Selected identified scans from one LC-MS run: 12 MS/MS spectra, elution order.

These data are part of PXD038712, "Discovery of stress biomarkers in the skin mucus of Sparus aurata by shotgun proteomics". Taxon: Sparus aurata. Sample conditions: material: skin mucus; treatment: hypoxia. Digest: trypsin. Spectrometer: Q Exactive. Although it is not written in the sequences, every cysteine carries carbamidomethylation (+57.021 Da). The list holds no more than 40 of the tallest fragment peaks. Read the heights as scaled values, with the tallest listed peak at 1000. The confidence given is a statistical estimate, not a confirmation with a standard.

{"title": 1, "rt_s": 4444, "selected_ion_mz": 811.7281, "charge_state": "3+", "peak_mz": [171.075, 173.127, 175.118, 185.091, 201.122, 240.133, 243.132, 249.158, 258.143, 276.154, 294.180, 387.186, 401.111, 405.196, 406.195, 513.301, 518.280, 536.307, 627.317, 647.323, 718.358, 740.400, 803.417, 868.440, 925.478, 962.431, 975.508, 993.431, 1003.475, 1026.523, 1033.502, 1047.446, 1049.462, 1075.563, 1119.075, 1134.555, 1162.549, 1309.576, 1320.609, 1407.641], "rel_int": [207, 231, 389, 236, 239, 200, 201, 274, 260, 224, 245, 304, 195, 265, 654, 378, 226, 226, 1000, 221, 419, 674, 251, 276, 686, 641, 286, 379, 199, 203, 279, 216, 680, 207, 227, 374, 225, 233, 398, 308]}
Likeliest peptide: RAAAAADLANTSGETDTVAEIEEK [0.99]
Calculated mass: 2432.1667 Da
Error: -1.7 ppm
Bond coverage: 12 of 23
Residues the ladder does not order: R1-D7, A9-N10, G13-E14, D16-V18, E23-K24
Identified fragments:
173.13  internal TV-CO
201.12  internal TV
243.13  internal EI
258.14  y2-H2O
276.15  y2
387.19  y3-H2O
405.20  y3
518.28  y4
627.32  b7
647.32  y5
718.36  y6
740.40  b8
925.48  b10
1026.52  b11
1033.50  y9
1134.56  y10
1320.61  y12
1407.64  y13

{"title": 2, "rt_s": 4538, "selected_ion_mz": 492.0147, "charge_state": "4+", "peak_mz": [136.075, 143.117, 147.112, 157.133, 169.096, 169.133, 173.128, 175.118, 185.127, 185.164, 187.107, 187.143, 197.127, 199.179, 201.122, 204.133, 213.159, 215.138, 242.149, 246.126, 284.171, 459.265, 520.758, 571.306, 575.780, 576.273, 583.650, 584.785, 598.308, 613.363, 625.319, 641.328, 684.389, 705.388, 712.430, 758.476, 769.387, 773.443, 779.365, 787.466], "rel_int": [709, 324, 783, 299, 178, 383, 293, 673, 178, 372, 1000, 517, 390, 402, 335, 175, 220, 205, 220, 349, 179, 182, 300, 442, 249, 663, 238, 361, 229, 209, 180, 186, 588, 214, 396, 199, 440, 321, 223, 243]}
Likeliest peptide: KLEAELLQIEDRHQDK [0.90]
Calculated mass: 1964.0327 Da
Error: -1.5 ppm
Bond coverage: 5 of 15
Residues the ladder does not order: K1-E5, I9-D15
Identified fragments:
147.11  y1
520.76  y8(2+)
571.31  b5
575.78  y9-H2O(2+)
576.27  y9-NH3(2+)
584.79  y9(2+)
641.33  y10(2+)
684.39  b6

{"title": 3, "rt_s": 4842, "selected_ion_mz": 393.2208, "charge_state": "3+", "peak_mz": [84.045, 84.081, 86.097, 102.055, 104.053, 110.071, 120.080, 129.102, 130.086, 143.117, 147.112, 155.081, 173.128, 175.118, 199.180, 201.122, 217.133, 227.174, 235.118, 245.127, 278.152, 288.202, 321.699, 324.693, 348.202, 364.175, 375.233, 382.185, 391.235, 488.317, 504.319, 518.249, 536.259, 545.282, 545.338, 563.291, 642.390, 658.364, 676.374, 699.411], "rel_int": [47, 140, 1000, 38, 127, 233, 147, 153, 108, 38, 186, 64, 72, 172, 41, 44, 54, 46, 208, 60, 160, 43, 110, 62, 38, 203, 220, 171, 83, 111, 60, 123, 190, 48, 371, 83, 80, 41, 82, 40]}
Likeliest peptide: HPFPGPGLSIR [0.99]
Calculated mass: 1176.6404 Da
Error: +0.2 ppm
Bond coverage: 9 of 10
Residues the ladder does not order: H1-P2
Identified fragments:
86.10  immonium L/I
110.07  immonium H
120.08  immonium F
155.08  internal PG
173.13  internal LS-CO
175.12  y1
201.12  internal LS
217.13  internal PF-CO
235.12  b2
245.13  internal PF
288.20  y2
321.70  y6(2+)
364.18  b3-H2O
375.23  y3
382.19  b3
488.32  y4
518.25  b5-H2O
536.26  b5
545.34  y5
642.39  y6
699.41  y7

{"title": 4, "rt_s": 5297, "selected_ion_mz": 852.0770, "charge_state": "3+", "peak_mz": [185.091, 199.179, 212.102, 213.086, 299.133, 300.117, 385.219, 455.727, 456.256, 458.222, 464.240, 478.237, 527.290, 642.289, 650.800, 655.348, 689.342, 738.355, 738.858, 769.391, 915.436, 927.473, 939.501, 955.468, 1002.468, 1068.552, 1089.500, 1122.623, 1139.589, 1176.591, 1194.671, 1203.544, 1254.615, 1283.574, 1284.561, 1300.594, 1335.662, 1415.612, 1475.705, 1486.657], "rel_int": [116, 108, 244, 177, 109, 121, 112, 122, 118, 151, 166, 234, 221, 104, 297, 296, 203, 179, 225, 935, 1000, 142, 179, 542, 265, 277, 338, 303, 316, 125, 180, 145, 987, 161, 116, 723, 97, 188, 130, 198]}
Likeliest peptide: RIDAAQNWLADPNSSPEGEENIK [0.99]
Calculated mass: 2553.2096 Da
Error: -0.2 ppm
Bond coverage: 14 of 22
Residues the ladder does not order: R1-D3, P16-E17, G18-K23
Identified fragments:
185.09  internal SP
212.10  internal PN
213.09  internal DP
299.13  internal PNS
385.22  b3
456.26  b4
458.22  y8(2+)
478.24  b8(2+)
527.29  b5
642.29  y12-NH3(2+)
650.80  y12(2+)
655.35  b6
689.34  y6
769.39  b7
915.44  y8
927.47  a8
955.47  b8
1002.47  y9
1068.55  b9
1089.50  y10
1139.59  b10
1203.54  y11
1254.62  b11
1283.57  y12-NH3
1300.59  y12
1415.61  y13
1486.66  y14

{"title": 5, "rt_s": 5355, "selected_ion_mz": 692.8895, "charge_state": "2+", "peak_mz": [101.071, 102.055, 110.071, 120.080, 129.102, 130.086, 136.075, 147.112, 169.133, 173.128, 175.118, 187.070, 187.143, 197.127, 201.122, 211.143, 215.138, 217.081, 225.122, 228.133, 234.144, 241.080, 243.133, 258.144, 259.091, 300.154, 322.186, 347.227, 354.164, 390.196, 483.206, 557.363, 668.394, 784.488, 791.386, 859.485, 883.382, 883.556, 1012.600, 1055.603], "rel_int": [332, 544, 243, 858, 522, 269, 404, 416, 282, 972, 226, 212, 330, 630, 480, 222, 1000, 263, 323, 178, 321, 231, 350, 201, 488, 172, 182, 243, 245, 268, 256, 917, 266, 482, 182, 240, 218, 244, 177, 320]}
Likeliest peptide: ELEEVVQPIISK at M+1 [0.90]
Calculated mass: 1382.7657 Da
Bond coverage: 8 of 11
Residues the ladder does not order: E1-L2, V6-Q7, P8-I9
Identified fragments:
101.07  immonium Q
102.06  a1
129.10  y1-H2O
130.09  y1-NH3
147.11  y1
173.13  internal IS-CO
201.12  internal IS
211.14  internal PI
215.14  a2
225.12  b2-H2O
228.13  internal VQ
234.14  y2
241.08  internal EE-H2O
243.13  b2
259.09  internal EE
347.23  y3
354.16  b3-H2O
483.21  b4-H2O
557.36  y5
668.39  y6-NH3
784.49  y7
883.56  y8
1012.60  y9

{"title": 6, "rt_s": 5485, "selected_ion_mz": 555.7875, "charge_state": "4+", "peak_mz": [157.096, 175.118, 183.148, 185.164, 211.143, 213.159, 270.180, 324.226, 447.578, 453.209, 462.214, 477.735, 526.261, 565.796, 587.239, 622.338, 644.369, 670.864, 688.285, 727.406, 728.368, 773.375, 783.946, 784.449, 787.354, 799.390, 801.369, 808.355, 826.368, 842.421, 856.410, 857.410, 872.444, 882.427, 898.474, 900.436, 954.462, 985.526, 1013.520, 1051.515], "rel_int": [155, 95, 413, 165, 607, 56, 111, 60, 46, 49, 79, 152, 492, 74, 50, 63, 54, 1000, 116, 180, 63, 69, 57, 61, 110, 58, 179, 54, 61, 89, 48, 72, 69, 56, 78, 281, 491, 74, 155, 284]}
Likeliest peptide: GVLVGEREDTLPPEYRFDK [0.90]
Calculated mass: 2219.1222 Da
Error: -0.6 ppm
Bond coverage: 6 of 18
Residues the ladder does not order: G1-V2, V4-L11, Y15-K19
Identified fragments:
157.10  b2
270.18  b3
477.74  y7(2+)
526.26  y8(2+)
728.37  y5
808.36  internal PEYRFD
857.41  y6
954.46  y7
1051.52  y8

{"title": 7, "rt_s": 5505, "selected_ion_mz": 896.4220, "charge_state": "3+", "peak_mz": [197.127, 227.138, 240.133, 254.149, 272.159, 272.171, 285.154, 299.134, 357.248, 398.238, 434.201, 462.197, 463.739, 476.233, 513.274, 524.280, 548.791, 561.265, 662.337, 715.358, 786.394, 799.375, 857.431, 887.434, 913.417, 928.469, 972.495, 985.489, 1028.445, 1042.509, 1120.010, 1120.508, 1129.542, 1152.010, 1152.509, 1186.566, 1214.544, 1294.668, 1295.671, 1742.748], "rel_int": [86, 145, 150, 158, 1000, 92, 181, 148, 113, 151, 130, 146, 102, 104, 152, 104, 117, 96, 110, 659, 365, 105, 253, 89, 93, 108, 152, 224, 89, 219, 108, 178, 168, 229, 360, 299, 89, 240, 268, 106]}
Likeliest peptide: TGLIPSNYVAEQAESVDNPM[Oxidation]HEAAK [0.90]
Calculated mass: 2686.2545 Da
Error: -3.8 ppm
Bond coverage: 7 of 24
Residues the ladder does not order: T1-L3, P5-V9, A10-E14, S15-V16, P19-K25
Identified fragments:
254.15  b3-H2O
272.16  b3
299.13  internal PSN
462.20  internal PSNY
561.27  internal PSNYV
799.38  y7
913.42  y8
928.47  b9-NH3
1028.45  y9
1120.01  y21-CH4SO(2+)
1120.51  y21-CH4SO(2+) 13C
1152.01  y21(2+)
1152.51  y21(2+) 13C
1214.54  y11
1742.75  y16

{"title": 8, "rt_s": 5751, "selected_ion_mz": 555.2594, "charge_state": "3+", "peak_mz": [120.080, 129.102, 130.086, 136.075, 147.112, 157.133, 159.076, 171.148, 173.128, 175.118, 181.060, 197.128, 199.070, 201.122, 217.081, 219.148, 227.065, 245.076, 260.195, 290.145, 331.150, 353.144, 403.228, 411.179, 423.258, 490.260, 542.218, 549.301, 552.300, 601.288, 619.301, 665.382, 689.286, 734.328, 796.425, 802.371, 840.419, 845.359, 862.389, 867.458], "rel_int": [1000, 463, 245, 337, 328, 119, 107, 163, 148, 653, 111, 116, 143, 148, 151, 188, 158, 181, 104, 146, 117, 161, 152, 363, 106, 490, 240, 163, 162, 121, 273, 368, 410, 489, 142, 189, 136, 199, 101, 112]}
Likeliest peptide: CLHMFLQDESIDR [0.99]
Calculated mass: 1662.7494 Da
Error: +4.2 ppm
Bond coverage: 10 of 12
Residues the ladder does not order: C1-H3
Identified fragments:
120.08  immonium F
173.13  internal SI-CO
175.12  y1
199.07  internal ES-H2O
201.12  internal SI
217.08  internal ES
227.07  internal DE-H2O
245.08  internal DE
290.15  y2
403.23  y3
411.18  b3
490.26  y4
542.22  b4
601.29  y5-H2O
619.30  y5
689.29  b5
734.33  y6
802.37  b6
845.36  y7-NH3
862.39  y7

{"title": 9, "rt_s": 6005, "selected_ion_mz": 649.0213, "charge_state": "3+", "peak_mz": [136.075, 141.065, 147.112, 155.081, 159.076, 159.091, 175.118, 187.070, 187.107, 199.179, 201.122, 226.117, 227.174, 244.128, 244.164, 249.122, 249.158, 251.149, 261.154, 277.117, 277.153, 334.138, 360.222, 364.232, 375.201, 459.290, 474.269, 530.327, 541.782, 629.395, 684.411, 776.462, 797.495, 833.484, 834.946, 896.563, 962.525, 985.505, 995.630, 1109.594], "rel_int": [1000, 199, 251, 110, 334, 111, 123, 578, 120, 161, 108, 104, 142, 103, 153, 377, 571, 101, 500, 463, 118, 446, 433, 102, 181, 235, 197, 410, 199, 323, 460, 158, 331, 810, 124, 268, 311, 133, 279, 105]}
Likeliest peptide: YLDGEDSGIVVIGINRPK [0.90]
Calculated mass: 1944.0316 Da
Error: +5.4 ppm
Bond coverage: 7 of 17
Residues the ladder does not order: Y1-L2, D3-I9, G13-R16
Identified fragments:
136.08  immonium Y
147.11  y1
244.16  y2
249.16  a2
277.15  b2
684.41  y6
797.50  y7
834.95  y16(2+)
896.56  y8
995.63  y9

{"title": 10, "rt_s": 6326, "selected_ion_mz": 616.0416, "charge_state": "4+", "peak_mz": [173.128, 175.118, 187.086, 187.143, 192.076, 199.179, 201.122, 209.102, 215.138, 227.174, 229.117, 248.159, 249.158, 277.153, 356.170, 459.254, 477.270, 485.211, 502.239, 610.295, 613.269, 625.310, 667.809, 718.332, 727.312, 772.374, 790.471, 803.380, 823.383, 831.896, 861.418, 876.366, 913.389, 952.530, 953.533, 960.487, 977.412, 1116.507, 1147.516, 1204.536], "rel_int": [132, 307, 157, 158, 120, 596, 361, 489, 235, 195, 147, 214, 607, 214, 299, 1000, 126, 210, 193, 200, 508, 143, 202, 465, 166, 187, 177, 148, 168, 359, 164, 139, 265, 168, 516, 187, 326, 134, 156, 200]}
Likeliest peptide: AHFEQWGGLTDCVVMRDPNTK [0.99]
Calculated mass: 2460.1314 Da
Error: +2.4 ppm
Bond coverage: 14 of 20
Residues the ladder does not order: A1-H2, C12-V13, M15-D17, P18-N19, T20-K21
Identified fragments:
187.14  internal LT-CO
209.10  b2
215.14  internal LT
248.16  y2
356.17  b3
459.25  y4
485.21  b4
502.24  internal VMRD
610.30  y10(2+)
613.27  b5
667.81  y11(2+)
718.33  y12(2+)
803.38  y14(2+)
823.38  y15-NH3(2+)
831.90  y15(2+)
861.42  y7
913.39  b8
960.49  y8

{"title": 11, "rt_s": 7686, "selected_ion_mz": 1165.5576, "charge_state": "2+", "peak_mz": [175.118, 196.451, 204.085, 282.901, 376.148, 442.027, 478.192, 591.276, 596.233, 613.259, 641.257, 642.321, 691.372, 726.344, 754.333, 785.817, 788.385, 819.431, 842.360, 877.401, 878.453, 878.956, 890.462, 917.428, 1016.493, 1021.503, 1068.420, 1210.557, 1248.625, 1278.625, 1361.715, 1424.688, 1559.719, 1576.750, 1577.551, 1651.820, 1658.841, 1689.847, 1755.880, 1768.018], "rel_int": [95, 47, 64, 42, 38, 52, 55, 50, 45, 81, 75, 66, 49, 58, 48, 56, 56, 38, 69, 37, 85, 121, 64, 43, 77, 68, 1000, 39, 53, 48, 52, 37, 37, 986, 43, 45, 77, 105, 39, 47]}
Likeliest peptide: YGAEGYIPSNYVVEAENGLER [0.90]
Calculated mass: 2329.0863 Da
Error: +6.2 ppm
Bond coverage: 8 of 20
Residues the ladder does not order: Y1-G5, P8-N10, Y11-V12, A15-E20
Identified fragments:
175.12  y1
478.19  b5
613.26  a6
641.26  b6
726.34  a7
754.33  b7
788.39  y7
917.43  y8
1016.49  y9
1278.63  y11
1559.72  y14-NH3
1576.75  y14
1689.85  y15

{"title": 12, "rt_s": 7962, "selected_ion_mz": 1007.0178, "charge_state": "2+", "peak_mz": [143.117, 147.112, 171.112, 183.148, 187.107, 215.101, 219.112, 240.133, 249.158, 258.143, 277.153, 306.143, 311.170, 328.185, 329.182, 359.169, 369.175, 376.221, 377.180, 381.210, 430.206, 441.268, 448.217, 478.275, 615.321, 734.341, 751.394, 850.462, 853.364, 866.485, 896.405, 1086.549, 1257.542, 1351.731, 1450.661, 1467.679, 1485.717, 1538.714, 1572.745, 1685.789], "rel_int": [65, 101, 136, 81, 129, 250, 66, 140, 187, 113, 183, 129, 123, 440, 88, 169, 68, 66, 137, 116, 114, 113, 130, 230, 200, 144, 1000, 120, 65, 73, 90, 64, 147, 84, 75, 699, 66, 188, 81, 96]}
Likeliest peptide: DVILSSSTSCLVPSSVFSK [0.90]
Calculated mass: 2012.0136 Da
Error: +3.7 ppm
Bond coverage: 8 of 18
Residues the ladder does not order: D1-V2, S6-L11, P13-V16, F17-S18
Identified fragments:
147.11  y1
187.11  a2
215.10  b2
328.19  b3
381.21  y3
441.27  b4
751.39  y7
850.46  y8
1485.72  y14
1572.75  y15